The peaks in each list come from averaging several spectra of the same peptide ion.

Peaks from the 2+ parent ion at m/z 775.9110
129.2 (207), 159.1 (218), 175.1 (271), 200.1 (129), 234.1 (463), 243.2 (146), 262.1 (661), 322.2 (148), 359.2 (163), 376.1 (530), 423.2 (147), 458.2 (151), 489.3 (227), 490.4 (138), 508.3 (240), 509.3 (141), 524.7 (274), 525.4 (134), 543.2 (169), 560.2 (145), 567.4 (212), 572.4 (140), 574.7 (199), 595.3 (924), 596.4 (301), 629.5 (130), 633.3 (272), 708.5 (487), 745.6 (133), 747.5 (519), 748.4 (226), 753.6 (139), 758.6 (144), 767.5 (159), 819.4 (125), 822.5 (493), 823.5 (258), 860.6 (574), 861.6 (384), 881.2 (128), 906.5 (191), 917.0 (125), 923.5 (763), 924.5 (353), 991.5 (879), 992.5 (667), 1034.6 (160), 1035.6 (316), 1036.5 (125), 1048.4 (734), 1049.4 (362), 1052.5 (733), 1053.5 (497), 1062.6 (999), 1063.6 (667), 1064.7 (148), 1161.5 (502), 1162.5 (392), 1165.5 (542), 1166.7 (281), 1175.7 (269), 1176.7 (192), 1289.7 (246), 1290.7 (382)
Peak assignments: 175.1 -> y1 +R | 423.2 -> y3 +FT | 633.3 -> y5 +PI | 747.5 -> y6 +N | 860.6 -> y7 +I | 991.5 -> y8 +M | 1062.6 -> y9 +A | 1175.7 -> y10 +L | 1289.7 -> y11 +N | 262.1 -> b2 +NF | 376.1 -> b3 +N | 489.3 -> b4 +L | 560.2 -> b5 +A | 359.2 -> b3-NH3 | 234.1 -> a2 | 748.4 -> y6 13C | 861.6 -> y7 13C | 992.5 -> y8 13C | 1063.6 -> y9 13C | 1176.7 -> y10 13C
Leading candidate: NFNLAMINPIFTR
Estimated probability: 99%
Monoisotopic mass: 1549.8075 Da
Matched intensity: 40%
Taxon: Escherichia coli
Stretches of unproven order: N1-F2, P9-I10, F11-T12

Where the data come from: This sample is of Escherichia coli origin. The peptide ions were fragmented by HCD. Low-resolution MS/MS; allow 0.5 m/z on fragment masses.